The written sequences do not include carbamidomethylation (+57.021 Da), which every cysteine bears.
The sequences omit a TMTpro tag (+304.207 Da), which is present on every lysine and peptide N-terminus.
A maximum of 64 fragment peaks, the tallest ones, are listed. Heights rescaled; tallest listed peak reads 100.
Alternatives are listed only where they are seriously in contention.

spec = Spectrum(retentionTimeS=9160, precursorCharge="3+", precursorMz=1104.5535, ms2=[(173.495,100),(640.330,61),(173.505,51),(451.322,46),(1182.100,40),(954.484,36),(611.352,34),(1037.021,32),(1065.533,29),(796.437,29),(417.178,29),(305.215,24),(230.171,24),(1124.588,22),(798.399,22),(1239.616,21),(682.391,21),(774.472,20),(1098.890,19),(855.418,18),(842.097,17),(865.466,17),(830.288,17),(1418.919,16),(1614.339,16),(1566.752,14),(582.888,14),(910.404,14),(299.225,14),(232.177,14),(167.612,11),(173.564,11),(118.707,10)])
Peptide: GYDSAGVGLDGGNDKDWEANACK
Reliability: secure
Mods: only the fixed ones
Chemical formula: C123[13C]21H222N32[15N]6O48S
Theoretical neutral mass: 3310.6346 Da
Error: +1.2 ppm
Explained intensity: 50%
Protein match: Glutamine--fructose-6-phosphate aminotransferase [isomerizing] 1 (Gfpt1, P47856)
Neutral mass: 3310.639 Da
Identified fragments:
451.322 y1
611.352 y2
682.391 y3
796.437 y4
865.466 y9^2
1037.021 y13^2
640.330 b3
798.399 b5
855.418 b6
954.484 b7
1124.588 b9
1239.616 b10
1065.533 b16^2
1098.890 parent-NH3^3
305.215 cleaved tag

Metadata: The sample material stems from Mus musculus. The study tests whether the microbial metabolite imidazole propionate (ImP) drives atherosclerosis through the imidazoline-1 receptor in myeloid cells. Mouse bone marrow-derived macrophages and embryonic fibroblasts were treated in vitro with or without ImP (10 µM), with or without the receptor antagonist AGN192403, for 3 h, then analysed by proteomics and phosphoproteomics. Proteins were proteolysed with trypsin. Peptides were fragmented with HCD and the spectra were recorded on Orbitrap Fusion.